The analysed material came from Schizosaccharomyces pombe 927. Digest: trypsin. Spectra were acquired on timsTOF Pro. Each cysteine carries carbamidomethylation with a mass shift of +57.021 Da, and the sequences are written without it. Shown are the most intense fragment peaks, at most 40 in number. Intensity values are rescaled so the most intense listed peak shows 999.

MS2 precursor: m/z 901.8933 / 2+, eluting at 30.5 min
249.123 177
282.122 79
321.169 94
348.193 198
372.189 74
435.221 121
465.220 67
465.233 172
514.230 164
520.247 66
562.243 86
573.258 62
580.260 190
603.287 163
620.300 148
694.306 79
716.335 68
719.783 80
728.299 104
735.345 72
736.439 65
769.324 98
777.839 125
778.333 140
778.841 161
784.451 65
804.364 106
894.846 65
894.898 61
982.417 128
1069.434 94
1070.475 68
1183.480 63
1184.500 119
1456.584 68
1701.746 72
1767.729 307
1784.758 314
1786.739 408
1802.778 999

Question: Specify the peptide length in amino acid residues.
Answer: 18 residues.

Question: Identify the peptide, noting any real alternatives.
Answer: TFVSNANSSNSNDGSSSK
Confidence in the match: 99%

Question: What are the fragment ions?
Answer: 249.123 is b2, 348.193 is b3, 372.189 is int VSNA, 435.221 is b4, 465.233 is y5, 562.243 is y6-H2O, 580.260 is y6, 603.287 is b6-NH3, 620.300 is b6, 694.306 is y7, 716.335 is b7-H2O, 719.783 is y15-NH3++, 728.299 is y15++, 769.324 is y16-NH3++, 777.839 is y16++, 804.364 is b8-NH3, 982.417 is y10, 1069.434 is y11, 1183.480 is y12, 1701.746 is y17, 1802.778 is precursor

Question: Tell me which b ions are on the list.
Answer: b2, b3, b4 and b6.

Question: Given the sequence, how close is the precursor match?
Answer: The calculated m/z comes out at 901.8930, for an error of +0.3 ppm.